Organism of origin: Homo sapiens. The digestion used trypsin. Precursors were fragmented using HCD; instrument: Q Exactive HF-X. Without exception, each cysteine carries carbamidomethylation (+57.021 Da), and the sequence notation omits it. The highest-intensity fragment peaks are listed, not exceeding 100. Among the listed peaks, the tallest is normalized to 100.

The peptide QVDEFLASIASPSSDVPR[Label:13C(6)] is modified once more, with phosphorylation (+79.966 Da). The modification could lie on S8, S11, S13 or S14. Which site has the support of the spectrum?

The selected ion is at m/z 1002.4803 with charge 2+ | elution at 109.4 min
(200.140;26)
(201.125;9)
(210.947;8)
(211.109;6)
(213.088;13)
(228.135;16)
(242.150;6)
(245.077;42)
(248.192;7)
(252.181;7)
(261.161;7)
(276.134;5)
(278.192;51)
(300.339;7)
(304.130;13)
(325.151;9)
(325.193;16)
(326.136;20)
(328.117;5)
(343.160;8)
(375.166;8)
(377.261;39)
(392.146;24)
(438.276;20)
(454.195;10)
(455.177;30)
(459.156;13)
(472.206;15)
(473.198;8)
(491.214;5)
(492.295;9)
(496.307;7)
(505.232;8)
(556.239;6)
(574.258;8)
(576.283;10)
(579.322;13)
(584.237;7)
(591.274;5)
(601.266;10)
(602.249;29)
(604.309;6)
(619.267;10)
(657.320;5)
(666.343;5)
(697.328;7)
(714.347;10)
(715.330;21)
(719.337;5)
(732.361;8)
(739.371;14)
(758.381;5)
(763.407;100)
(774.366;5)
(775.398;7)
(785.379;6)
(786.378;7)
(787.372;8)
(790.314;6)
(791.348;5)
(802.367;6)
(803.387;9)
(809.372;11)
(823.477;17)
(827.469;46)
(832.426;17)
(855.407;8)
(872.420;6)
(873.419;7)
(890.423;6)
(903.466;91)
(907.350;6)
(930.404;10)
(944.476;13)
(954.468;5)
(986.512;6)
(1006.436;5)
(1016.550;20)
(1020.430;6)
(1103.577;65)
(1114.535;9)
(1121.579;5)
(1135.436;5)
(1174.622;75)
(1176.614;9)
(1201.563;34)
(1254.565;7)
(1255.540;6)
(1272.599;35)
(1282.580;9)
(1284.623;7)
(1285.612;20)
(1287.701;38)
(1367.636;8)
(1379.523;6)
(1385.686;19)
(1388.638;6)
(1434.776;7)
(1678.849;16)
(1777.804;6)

S11 is the site: QVDEFLASIAS[Phospho]PSSDVPR[Label:13C(6)]. Ion evidence (y6 at 666.343 and y7 at 763.407) fits S11, not S13. b8 at 890.423, y8 at 930.404 and y10 at 1114.535 can be explained by S11 but not by S8. There is a fit between y5 at 579.322, y6 at 666.343 and y7 at 763.407 and S11, and none between y5 at 579.322, y6 at 666.343 and y7 at 763.407 and S14.

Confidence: firm, 99%
Ion assignments: 278.192 is y2, 377.261 is y3, 492.295 is y4, 579.322 is y5, 666.343 is y6, 763.407 is y7, 930.404 is y8, 1114.535 is y10, 1201.563 is y11, 1272.599 is y12, 1385.686 is y13, 228.135 is b2, 343.160 is b3, 472.206 is b4, 619.267 is b5, 732.361 is b6, 803.387 is b7, 890.423 is b8, 261.161 is y2-NH3, 832.426 is y8-H3PO4, 903.466 is y9-H3PO4, 1016.550 is y10-H3PO4, 1103.577 is y11-H3PO4, 1174.622 is y12-H3PO4, 1254.565 is y12-H2O, 1287.701 is y13-H3PO4, 1434.776 is y14-H3PO4, 1678.849 is y16-H3PO4, 211.109 is b2-NH3, 325.151 is b3-H2O, 326.136 is b3-NH3, 454.195 is b4-H2O, 455.177 is b4-NH3, 601.266 is b5-H2O, 602.249 is b5-NH3, 714.347 is b6-H2O, 715.330 is b6-NH3, 785.379 is b7-H2O, 786.378 is b7-NH3, 872.420 is b8-H2O, 200.140 is a2, 775.398 is a7, 201.125 is SI internal, 245.077 is DE internal, 392.146 is DEF internal, 491.214 is VDEF internal, 505.232 is DEFL internal, 873.419 is b8-H2O isotope